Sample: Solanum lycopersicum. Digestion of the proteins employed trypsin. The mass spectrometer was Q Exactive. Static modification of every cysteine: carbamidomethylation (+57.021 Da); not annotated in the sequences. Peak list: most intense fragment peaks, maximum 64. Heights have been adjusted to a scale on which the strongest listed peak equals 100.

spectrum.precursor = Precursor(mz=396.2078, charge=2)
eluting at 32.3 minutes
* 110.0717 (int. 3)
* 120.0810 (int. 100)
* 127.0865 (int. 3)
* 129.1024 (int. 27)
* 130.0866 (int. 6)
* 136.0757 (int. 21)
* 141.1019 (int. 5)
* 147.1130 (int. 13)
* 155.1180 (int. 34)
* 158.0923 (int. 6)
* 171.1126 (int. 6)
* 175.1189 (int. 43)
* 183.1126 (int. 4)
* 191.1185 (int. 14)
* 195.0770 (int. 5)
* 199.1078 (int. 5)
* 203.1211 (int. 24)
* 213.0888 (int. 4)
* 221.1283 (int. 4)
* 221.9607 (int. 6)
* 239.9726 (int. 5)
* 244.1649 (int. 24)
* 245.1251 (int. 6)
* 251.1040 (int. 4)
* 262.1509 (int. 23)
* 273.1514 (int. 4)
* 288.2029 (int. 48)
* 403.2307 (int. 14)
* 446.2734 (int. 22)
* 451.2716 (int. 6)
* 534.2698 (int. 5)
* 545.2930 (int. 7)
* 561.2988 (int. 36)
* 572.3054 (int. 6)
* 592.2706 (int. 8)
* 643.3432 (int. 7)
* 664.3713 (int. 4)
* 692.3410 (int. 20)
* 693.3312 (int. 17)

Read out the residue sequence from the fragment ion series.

Neutral precursor mass: 790.401 Da, from m/z 396.2078 at charge 2+.

y series, read from the C-terminus, starting from water plus a proton (19.018):
y1 175.1189: +156.1011 = R
y2 262.1509: +87.0320 = S
y4 446.2734: +184.1225 = possibly A + L/I (order not shown)
y5 561.2988: +115.0254 = D
y6 692.3410: +131.0422 = M
Gap from the last y ion to MH+: 99.07 = V

What the steps support is VMD<gap 184.1225>SR; they leave the rest open.

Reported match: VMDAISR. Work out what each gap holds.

Gap 184.1225 -> AI (184.121)
Peptide mass: 790.401 Da (calculated).

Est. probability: 0.99
Identified fragments: y1-NH3 = 158.0923; y1 = 175.1189; a2 = 203.1211; y2-NH3 = 245.1251; y2 = 262.1509; y4 = 446.2734; y5 = 561.2988; y6 = 692.3410